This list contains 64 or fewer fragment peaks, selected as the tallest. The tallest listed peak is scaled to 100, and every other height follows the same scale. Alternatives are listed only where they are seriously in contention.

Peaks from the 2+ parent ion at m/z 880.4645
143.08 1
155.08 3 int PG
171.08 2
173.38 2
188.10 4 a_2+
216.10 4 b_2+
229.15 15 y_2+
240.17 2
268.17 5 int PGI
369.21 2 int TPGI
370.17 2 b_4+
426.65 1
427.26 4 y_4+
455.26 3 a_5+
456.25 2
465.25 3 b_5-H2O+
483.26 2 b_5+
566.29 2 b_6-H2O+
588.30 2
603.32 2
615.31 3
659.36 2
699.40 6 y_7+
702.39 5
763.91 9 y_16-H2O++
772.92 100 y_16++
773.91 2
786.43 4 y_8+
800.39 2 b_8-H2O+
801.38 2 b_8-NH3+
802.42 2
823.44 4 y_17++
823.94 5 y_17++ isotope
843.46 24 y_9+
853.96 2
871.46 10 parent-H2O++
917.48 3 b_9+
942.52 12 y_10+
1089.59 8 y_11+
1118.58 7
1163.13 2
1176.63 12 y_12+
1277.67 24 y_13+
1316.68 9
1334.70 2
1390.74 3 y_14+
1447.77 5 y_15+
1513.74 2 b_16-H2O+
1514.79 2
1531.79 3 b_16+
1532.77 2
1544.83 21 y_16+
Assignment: NTPGITSFVGSGSKPTPL
Confidence: confident
Modifications: none; Error: -0.4 ppm; Share of listed intensity explained: 85%; From protein: Transcription termination/antitermination protein NusG (nusG, A0A0D8FWQ0); Residues: 158-175; Measured neutral mass: 1758.914 Da; Residues whose order the peaks leave open: G12-K14, P15-T16, P17-L18

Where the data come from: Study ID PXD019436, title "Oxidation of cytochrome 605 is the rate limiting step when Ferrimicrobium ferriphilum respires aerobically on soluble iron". Origin (species): Ferrimicrobium acidiphilum DSM 19497. The sample: strain: DSM 19497; material: cells. Enzymatic digestion was performed using trypsin. The measurements used Orbitrap Fusion as the mass spectrometer and HCD for fragmentation.